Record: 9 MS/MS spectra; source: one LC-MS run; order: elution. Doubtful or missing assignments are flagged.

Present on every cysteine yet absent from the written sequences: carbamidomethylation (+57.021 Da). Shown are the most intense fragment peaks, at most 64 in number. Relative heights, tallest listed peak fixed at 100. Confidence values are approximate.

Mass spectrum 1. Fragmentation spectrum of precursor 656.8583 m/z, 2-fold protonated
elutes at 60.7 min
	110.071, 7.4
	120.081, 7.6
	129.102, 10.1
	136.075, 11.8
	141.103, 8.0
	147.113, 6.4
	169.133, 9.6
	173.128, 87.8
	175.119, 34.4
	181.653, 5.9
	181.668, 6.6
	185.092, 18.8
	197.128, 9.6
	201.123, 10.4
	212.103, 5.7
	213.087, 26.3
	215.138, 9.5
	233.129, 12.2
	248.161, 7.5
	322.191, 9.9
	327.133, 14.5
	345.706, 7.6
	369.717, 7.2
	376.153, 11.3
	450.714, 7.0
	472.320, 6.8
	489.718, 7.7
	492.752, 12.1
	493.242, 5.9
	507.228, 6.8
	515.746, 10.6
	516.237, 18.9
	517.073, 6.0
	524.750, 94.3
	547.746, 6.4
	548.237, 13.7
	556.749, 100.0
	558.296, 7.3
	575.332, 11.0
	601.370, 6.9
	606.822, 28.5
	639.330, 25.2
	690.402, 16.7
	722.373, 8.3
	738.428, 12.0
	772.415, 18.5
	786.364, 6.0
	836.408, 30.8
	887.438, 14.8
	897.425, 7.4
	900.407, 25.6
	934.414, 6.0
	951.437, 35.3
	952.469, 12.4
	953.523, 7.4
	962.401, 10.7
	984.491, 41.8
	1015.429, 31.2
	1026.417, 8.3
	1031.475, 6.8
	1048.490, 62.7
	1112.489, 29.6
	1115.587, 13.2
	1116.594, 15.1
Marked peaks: 110.071 (H immonium), 136.075 (Y immonium), 169.133 (a2), 175.119 (y1), 197.128 (b2), 369.717 (y6++), 472.320 (y4), 558.296 (y9++), 601.370 (y5), 606.822 (y10++), 738.428 (y6), 1115.587 (y9), 1116.594 (y9 isotope)
Best match: VPYDVHEVVVR at M+1
Match probability: 0.85
Modified residues: none; Theoretical neutral mass: 1310.6983 Da

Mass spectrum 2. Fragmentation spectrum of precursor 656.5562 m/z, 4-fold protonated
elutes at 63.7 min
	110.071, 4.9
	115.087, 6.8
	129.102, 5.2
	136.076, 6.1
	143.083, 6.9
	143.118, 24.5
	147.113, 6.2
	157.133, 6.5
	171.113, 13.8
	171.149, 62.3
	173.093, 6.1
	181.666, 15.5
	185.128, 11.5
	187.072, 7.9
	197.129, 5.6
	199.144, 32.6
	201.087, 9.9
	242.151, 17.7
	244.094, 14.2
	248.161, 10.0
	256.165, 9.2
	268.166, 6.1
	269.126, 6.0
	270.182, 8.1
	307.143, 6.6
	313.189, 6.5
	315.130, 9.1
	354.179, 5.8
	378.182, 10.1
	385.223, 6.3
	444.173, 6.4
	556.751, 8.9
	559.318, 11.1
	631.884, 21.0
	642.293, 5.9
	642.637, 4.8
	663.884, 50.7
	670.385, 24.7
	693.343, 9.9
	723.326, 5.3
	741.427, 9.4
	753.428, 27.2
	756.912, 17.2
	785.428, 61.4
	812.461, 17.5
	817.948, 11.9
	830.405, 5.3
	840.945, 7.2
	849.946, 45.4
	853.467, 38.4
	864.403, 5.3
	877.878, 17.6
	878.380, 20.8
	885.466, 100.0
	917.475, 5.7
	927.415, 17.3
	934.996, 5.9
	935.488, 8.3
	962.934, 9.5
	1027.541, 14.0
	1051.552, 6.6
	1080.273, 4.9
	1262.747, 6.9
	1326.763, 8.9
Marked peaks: 110.071 (H immonium), 129.102 (y1-H2O), 143.118 (a2), 147.113 (y1), 171.113 (b2), 242.151 (b3), 307.143 (y2), 313.189 (b4), 378.182 (y3), 642.293 (y19+++), 693.343 (y6), 723.326 (y22+++), 830.405 (y7), 877.878 (y17++), 878.380 (y17++ isotope), 927.415 (y18++), 962.934 (y19++)
Best match: GLAAAADGAAVGCGHAGDGNVHMAIACK at M+1
Match probability: 0.90
Modified residues: only the fixed ones; Theoretical neutral mass: 2621.1897 Da

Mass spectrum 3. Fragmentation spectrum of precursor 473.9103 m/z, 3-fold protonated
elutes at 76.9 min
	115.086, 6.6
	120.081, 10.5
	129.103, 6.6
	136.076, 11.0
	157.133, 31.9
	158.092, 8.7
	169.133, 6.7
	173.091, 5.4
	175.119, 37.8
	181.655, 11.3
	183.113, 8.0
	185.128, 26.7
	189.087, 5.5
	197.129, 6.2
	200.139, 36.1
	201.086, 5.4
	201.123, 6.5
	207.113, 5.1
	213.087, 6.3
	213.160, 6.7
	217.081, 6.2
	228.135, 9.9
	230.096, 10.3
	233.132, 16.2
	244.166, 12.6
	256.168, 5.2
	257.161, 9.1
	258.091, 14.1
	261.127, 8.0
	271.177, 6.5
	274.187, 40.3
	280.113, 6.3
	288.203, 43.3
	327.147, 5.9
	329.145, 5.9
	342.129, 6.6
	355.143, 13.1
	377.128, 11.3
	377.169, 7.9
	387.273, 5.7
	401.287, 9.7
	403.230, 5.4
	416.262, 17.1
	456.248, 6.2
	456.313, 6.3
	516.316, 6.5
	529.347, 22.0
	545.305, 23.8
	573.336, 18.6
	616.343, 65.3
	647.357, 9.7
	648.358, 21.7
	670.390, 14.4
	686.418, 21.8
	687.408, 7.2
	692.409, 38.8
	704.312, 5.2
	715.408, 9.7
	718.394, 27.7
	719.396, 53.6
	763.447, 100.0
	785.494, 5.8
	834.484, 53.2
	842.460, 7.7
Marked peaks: 158.092 (y1-NH3), 175.119 (y1), 189.087 (b2), 271.177 (y2-NH3), 288.203 (y2), 329.145 (int. AEQ), 416.262 (y3), 545.305 (y4), 616.343 (y5), 704.312 (b7), 715.408 (y6)
Best match: TSSELDAVAEQIR at M+1
Match probability: 0.99
Modified residues: none; Theoretical neutral mass: 1417.7049 Da

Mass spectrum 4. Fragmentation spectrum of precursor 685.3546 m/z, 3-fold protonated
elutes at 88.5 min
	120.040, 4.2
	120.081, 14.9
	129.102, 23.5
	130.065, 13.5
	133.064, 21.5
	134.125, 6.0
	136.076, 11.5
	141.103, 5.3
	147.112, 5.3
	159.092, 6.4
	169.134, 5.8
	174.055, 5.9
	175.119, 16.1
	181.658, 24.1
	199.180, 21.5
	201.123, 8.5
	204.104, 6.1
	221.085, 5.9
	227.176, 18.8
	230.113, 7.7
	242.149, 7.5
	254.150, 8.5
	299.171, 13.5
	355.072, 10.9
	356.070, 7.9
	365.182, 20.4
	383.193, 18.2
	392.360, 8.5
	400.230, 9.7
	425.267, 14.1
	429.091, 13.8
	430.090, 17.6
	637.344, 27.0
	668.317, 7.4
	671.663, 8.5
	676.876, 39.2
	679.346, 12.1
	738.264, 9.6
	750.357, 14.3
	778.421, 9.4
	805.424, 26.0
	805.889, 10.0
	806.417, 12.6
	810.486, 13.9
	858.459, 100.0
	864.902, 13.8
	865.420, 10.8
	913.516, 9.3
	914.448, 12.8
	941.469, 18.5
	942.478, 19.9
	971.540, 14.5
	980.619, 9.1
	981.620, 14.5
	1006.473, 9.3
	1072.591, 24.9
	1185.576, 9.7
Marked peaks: 120.081 (F immonium), 159.092 (W immonium), 175.119 (y1), 199.180 (a2), 227.176 (b2), 425.267 (y3), 637.344 (y5), 679.346 (precursor-H2O+++), 750.357 (y13++), 805.424 (y7), 864.902 (y15++), 914.448 (y16++), 1006.473 (y8-NH3)
Best match: ILVTQGTGFNW[+31.9898]PAPDHLR
Match probability: 0.40

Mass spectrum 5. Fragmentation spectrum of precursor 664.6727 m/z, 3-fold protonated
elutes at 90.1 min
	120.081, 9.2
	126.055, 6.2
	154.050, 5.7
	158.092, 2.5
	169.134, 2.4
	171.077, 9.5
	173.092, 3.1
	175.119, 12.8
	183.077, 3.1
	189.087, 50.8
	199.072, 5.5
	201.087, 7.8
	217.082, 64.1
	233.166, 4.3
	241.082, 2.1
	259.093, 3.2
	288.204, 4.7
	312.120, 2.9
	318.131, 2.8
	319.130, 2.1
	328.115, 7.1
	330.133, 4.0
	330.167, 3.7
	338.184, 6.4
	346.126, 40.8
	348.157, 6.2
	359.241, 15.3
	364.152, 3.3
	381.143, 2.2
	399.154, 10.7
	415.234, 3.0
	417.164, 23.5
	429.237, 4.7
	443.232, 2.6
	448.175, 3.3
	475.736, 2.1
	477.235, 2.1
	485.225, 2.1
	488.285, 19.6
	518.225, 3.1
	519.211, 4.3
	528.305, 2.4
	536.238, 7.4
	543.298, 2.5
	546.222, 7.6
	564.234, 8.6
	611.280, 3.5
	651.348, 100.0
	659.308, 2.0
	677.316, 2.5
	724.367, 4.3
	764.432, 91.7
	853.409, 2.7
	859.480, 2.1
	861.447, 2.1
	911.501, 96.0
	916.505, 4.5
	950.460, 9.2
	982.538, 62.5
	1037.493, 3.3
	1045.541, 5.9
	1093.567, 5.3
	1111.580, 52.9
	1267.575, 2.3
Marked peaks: 158.092 (y1-NH3), 175.119 (y1), 189.087 (a2), 199.072 (b2-H2O), 217.082 (b2), 318.131 (int. TES), 330.167 (b3), 338.184 (y2), 429.237 (b4), 475.736 (y8++), 528.305 (b5), 611.280 (y5), 724.367 (y6), 853.409 (y7), 950.460 (y8), 1037.493 (y9), 1267.575 (y11)
Best match: TDLVVPVTESPELSADYR at M+1
Match probability: 0.99
Modified residues: none; Theoretical neutral mass: 1989.9895 Da

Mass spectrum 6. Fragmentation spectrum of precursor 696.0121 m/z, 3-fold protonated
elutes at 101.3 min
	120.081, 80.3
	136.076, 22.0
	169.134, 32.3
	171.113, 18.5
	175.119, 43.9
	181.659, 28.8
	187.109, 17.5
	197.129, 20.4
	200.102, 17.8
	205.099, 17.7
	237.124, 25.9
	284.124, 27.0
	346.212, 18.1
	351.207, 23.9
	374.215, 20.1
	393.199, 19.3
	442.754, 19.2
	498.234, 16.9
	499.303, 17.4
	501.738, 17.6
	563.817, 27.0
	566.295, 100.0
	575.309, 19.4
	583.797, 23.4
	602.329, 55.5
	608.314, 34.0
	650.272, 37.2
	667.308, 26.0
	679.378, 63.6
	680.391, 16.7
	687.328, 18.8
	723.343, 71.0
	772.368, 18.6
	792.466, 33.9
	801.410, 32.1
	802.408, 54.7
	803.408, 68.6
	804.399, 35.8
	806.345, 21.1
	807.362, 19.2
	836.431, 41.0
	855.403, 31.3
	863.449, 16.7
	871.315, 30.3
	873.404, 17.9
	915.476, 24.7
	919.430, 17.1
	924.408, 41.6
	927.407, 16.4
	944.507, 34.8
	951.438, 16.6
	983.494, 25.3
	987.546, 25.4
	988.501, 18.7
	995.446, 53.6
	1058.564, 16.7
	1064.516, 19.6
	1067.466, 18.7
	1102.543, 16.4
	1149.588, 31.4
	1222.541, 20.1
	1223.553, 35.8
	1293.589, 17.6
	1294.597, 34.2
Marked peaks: 120.081 (F immonium), 136.076 (Y immonium), 175.119 (y1), 374.215 (y4), 608.314 (y6), 723.343 (y7), 836.431 (y8), 983.494 (y9), 1102.543 (b10)
Best match: WLAHYTATSAFLDSFAGAR at M+1
Match probability: 0.90
Modified residues: none; Theoretical neutral mass: 2084.0116 Da

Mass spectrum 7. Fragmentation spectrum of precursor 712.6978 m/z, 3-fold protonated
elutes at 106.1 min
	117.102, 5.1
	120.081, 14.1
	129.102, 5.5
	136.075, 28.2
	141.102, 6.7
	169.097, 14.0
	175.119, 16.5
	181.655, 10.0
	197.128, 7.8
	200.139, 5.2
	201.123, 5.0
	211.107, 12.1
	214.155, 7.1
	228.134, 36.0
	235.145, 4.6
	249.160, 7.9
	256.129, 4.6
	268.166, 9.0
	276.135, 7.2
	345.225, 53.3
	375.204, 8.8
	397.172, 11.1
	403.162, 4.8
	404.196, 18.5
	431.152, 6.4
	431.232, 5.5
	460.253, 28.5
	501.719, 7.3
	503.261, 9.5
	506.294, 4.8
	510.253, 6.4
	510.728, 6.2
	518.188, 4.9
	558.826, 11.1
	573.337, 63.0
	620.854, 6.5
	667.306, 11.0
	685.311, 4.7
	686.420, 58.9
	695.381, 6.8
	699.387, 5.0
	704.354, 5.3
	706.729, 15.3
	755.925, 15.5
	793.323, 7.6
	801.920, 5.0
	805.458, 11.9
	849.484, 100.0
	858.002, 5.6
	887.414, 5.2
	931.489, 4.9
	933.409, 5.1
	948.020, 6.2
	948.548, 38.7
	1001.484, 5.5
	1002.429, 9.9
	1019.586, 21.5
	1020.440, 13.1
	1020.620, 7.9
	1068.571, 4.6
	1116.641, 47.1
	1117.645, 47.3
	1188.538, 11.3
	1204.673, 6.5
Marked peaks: 120.081 (F immonium), 136.075 (Y immonium), 141.102 (int. PA-CO), 169.097 (int. PA), 175.119 (y1), 200.139 (a2), 211.107 (b2-NH3), 228.134 (b2), 256.129 (int. SPA), 268.166 (int. PAV), 276.135 (int. QF), 345.225 (y3), 375.204 (b3), 404.196 (int. QFQ), 431.232 (int. PAVY), 460.253 (y4), 503.261 (b4), 558.826 (y10++), 573.337 (y5), 686.420 (y6), 849.484 (y7), 933.409 (b9), 948.548 (y8), 1002.429 (b10-H2O), 1019.586 (y9), 1020.440 (b10), 1116.641 (y10), 1117.645 (y10 isotope), 1188.538 (b12)
Best match: VQFQSGGN[+0.9840]NSPAVYLLDGLR
Match probability: 0.60
Close rivals: VQFQSGGNN[+0.9840]SPAVYLLDGLR, probability 0.30
The peaks do not settle the modification site.

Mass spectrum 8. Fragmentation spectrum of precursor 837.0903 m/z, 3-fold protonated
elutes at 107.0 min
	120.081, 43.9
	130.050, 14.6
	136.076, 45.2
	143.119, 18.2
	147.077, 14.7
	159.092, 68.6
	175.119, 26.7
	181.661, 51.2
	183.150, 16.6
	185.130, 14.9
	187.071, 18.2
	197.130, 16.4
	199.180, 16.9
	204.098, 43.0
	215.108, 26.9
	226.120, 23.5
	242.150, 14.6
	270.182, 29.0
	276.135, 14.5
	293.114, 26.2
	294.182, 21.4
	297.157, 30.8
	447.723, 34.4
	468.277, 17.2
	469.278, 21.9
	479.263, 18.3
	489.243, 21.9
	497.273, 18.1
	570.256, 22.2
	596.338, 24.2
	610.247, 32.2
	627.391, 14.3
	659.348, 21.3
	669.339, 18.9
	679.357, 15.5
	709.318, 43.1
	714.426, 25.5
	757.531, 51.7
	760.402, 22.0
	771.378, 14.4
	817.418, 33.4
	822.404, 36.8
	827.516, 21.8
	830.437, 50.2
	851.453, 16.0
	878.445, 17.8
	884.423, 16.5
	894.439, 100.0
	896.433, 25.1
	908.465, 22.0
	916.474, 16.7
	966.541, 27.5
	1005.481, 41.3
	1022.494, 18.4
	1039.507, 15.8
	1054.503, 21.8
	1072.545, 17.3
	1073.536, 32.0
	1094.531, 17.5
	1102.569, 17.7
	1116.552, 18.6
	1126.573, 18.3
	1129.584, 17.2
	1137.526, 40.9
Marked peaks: 120.081 (F immonium), 136.076 (Y immonium), 159.092 (W immonium), 185.130 (b2), 294.182 (y2), 297.157 (int. PAQ), 447.723 (y7++), 497.273 (int. PAQTV), 570.256 (y4), 596.338 (int. PAQTVV), 669.339 (y5), 830.437 (y7-CH4SO), 894.439 (y7), 966.541 (b9), 1005.481 (y8-NH3), 1022.494 (y8), 1137.526 (y9)
Best match: LAWPAQTVVYEIDQPQVM[+15.9949]EFK at M+1
Match probability: 0.90
Modified residues: oxidation on M18; Theoretical neutral mass: 2507.2406 Da

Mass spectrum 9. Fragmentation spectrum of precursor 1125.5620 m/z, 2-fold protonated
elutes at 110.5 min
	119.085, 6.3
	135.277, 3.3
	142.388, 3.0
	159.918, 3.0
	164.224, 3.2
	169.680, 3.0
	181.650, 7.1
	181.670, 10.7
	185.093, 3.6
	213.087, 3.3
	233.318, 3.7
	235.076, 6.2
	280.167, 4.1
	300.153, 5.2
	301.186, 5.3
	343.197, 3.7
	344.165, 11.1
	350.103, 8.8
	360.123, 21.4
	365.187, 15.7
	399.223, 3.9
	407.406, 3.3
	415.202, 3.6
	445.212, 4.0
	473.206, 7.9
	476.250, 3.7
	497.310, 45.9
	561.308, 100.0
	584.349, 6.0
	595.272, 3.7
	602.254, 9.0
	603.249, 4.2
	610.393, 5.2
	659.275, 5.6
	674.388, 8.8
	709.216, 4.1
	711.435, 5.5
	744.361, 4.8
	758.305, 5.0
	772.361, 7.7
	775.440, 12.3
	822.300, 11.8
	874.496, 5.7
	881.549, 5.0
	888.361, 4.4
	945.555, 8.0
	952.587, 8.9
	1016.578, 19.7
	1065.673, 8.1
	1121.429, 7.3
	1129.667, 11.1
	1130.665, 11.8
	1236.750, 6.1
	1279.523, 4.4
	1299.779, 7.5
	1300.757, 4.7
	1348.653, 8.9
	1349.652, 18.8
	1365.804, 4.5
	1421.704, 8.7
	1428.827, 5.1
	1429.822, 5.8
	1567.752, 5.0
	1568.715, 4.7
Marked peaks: 300.153 (int. IEG), 301.186 (y3-CH4SO), 343.197 (int. AAVT), 344.165 (int. PVM[+15.9949]), 365.187 (y3), 415.202 (int. PVM[+15.9949]A), 497.310 (y5-CH4SO), 561.308 (y5), 610.393 (y6-CH4SO), 674.388 (y6), 709.216 (b6), 775.440 (y7), 822.300 (b7), 874.496 (y8), 881.549 (y9-CH4SO), 945.555 (y9), 952.587 (y10-CH4SO), 1016.578 (y10), 1065.673 (y11-CH4SO), 1121.429 (b10), 1129.667 (y11), 1130.665 (y11 isotope), 1299.779 (y13), 1428.827 (y14), 1429.822 (y14 isotope)
Best match: MSDPDM[+31.9898]IEGIIAAVTIPVM[+15.9949]AK
Match probability: 0.70
Close rivals: M[+31.9898]SDPDMIEGIIAAVTIPVM[+15.9949]AK, probability 0.15
The peaks do not settle the modification site.

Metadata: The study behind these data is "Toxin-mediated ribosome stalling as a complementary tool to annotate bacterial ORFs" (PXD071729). The sample was taken from Mycobacterium tuberculosis H37Rv. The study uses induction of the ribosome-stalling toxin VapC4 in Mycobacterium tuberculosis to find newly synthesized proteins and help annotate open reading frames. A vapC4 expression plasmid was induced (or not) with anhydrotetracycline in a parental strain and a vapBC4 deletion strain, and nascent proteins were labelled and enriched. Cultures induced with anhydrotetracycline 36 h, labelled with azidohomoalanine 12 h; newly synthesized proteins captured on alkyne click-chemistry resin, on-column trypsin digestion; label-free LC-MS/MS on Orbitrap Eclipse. Proteins were subjected to digestion with trypsin. The measurements were made on Orbitrap Eclipse.